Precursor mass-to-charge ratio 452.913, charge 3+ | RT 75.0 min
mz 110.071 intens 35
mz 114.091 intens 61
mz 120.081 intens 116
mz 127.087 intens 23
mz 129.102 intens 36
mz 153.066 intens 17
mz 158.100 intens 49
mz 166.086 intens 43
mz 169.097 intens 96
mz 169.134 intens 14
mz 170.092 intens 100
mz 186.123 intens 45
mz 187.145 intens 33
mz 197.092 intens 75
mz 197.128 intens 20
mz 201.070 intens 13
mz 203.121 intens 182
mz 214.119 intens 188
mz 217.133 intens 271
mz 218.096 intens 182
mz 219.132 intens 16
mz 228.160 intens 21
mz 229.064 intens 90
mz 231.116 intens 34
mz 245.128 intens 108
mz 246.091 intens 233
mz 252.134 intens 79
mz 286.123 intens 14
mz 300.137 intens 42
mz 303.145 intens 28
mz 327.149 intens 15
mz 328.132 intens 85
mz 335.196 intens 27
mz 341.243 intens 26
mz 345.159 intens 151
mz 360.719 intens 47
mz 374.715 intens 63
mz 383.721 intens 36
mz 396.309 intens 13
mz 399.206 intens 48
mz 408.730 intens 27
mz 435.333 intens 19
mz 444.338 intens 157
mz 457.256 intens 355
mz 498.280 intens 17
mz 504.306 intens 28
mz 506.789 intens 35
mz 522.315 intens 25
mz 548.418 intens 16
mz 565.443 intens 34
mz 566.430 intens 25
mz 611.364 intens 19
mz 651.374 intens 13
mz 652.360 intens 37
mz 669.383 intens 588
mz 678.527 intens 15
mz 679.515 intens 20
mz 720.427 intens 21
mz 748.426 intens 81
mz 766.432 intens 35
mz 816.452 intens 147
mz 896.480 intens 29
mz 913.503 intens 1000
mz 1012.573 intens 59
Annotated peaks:
166.086	y1
303.145	y2
669.383	y5
335.196	y5 2+
816.452	y6
408.730	y6 2+
913.503	y7
457.256	y7 2+
1012.573	y8
506.789	y8 2+
214.119	b2
345.159	b3
652.360	y5-NH3
896.480	y7-NH3
498.280	y8-NH3 2+
197.092	b2-NH3
327.149	b3-H2O
328.132	b3-NH3
186.123	a2
169.134	int. VP-CO
197.128	int. VP
203.121	int. MV-CO
217.133	int. PF-CO
218.096	int. NM-CO
231.116	int. MV
245.128	int. PF
246.091	int. NM
504.306	int. PRLH
611.364	int. PFPRL
748.426	int. PFPRLH
110.071	Imm-H
120.081	Imm-F
Sequence: VNMVPFPRLHF (confident)
Chemical formula: C65H97N17O13S
Matched intensity: 77%
Backbone bonds with an ion: 7 of 10
Observed mass: 1355.717 Da
Stretches of unproven order: V1-N2, P7-L9

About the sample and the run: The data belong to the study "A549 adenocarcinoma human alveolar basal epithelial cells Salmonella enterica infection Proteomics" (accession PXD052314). Species in the dataset: Escherichia coli and Homo sapiens. The sample: strain: A549; material: cells. Enzyme field: none; sample not digested. The fragmentation method was HCD, and the measurements were made on Orbitrap Exploris 480.